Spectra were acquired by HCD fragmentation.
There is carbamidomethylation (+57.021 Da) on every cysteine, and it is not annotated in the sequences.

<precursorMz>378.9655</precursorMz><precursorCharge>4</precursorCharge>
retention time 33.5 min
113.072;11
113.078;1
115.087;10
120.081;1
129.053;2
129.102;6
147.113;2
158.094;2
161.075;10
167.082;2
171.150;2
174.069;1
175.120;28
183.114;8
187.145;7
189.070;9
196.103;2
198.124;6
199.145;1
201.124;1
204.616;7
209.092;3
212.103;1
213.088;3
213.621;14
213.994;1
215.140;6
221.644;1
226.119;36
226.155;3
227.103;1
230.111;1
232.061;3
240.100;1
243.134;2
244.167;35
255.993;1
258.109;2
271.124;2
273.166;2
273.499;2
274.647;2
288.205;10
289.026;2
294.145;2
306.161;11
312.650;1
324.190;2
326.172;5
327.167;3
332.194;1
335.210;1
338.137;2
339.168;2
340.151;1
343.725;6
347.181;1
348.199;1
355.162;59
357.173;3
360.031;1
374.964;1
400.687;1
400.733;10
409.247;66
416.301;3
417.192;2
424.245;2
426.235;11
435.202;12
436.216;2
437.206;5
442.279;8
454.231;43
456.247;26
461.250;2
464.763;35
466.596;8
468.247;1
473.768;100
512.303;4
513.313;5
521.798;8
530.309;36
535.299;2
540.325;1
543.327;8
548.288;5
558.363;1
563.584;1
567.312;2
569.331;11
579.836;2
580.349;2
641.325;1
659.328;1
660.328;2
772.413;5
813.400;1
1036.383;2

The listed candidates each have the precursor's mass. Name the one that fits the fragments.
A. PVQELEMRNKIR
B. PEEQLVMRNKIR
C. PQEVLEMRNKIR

C

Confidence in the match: 99%
Peak assignments:
158.094  y1-17
175.120  y1
198.124  a2
209.092  b2-17
215.140  int(LE-28)
226.119  b2
240.100  int(QE-18)
243.134  int(LE)
258.109  int(QE)
273.166  y6^3+
288.205  y2
327.167  a3
335.210  y5-17^2+
338.137  b3-17
343.725  y5^2+
355.162  b3
400.733  y6-17^2+
409.247  y6^2+
416.301  y3
417.192  int(EMR)
426.235  a4
436.216  b4-18
437.206  b4-17
454.231  b4
464.763  y7-18^2+
473.768  y7^2+
513.313  y4-17
521.798  y8-17^2+
530.309  y8^2+
567.312  b5
579.836  y9^2+